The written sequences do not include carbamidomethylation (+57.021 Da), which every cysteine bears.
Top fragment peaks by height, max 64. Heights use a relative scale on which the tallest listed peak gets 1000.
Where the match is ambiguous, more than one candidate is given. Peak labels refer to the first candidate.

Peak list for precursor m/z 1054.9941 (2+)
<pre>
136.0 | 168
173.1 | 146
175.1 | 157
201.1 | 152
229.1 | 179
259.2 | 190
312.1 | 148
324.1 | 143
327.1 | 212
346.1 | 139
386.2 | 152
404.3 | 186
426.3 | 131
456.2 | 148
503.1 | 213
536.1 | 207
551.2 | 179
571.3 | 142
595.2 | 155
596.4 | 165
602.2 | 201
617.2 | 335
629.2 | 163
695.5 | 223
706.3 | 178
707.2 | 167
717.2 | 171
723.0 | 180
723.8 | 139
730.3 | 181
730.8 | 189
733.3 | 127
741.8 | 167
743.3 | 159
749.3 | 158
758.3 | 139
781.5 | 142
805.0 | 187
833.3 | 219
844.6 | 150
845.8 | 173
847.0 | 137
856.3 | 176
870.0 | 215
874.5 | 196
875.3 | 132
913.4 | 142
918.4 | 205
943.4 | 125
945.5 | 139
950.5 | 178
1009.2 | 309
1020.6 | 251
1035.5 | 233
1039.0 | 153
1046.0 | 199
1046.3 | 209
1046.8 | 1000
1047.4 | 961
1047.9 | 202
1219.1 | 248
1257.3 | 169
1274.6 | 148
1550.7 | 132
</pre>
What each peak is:
y(1): 175.1
y(5): 595.2
y(6): 758.3
y(7): 918.4
y(8): 1047.4
y(10): 1274.6
y(2)-17: 229.1
a(3): 404.3
precursor-18^2: 1046.0
precursor-17^2: 1046.8
imm Y: 136.0
Candidates, best first:
#1 RFQQFQNLECYFAMAR | very likely
Modifications: only the fixed ones
Molecular formula: C94H137N27O25S2
Explained intensity: 27%
Bonds covered: 6 of 15
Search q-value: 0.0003
Order taken from the database: R1-Q6, N7-L8, F12-A15

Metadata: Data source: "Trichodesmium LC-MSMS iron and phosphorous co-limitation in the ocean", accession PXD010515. Sample origin: Trichodesmium erythraeum IMS101. Conditions of this sample: strain: IMS101. The digestion used trypsin. What were the spectra measured on? Orbitrap Fusion. Fragment m/z values are accurate only to about 0.5.